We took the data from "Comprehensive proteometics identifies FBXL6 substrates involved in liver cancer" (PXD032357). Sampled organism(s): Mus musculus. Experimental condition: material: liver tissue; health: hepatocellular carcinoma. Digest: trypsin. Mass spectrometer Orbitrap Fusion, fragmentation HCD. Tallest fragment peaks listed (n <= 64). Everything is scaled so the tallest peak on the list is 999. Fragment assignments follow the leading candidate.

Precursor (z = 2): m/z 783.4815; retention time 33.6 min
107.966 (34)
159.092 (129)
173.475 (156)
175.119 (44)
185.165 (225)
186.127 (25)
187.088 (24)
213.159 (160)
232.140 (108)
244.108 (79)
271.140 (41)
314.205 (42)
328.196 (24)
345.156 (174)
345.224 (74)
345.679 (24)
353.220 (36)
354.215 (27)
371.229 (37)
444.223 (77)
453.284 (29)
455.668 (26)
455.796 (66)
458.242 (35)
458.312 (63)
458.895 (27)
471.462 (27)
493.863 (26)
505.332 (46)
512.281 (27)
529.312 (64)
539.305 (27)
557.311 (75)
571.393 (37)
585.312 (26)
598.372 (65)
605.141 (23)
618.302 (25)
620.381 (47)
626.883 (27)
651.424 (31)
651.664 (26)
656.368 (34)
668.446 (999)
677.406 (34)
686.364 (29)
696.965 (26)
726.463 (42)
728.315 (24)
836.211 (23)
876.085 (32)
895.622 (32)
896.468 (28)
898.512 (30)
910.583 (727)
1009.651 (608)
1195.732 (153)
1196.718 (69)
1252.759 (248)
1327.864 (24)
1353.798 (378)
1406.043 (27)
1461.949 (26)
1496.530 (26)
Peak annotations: y1 +R at 175.119, y2 +G at 232.140, y3 +I at 345.224, y4 +I at 458.312, y5 +I at 571.393, y6 +P at 668.446, y7 +K(+114.04) at 910.583, y7++ at 455.796, y8 +V at 1009.651, y8++ at 505.332, y9 +W at 1195.732, y9++ at 598.372, y10 +G at 1252.759, y10++ at 626.883, y11 +T at 1353.798, y11++ at 677.406, b2 +LV at 213.159, b3 +T at 314.205, b4 +G at 371.229, b5 +W at 557.311, b6 +V at 656.368, b7 +K(+114.04) at 898.512, y3-NH3 at 328.196, y6-NH3 at 651.424, b4-H2O at 353.220, b5-H2O at 539.305, a2 at 185.165, a5 at 529.312, int GW at 244.108, int TGW at 345.156, int VTGW at 444.223, int K(+114.04)PI at 453.284, int GWVK(+114.04) at 585.312, imm(W) at 159.092
Top hit: LVTGWVK(+114.04)PIIIGR
Confidence: 0.99
Competing matches: n/a
Modifications: a diglycine remnant of ubiquitin on K7 | Molecular formula: C74H124N20O17 | Mass error: +2.0 ppm | Intensity explained: 83% | Bonds covered: 11 of 12 | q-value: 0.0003 | From protein: Isocitrate dehydrogenase [NADP] cytoplasmic (Idh1, O88844) | Position in protein: 120-132 | Species: Mus musculus | Neutral mass: 1564.948 Da | Stretches of unproven order: L1-V2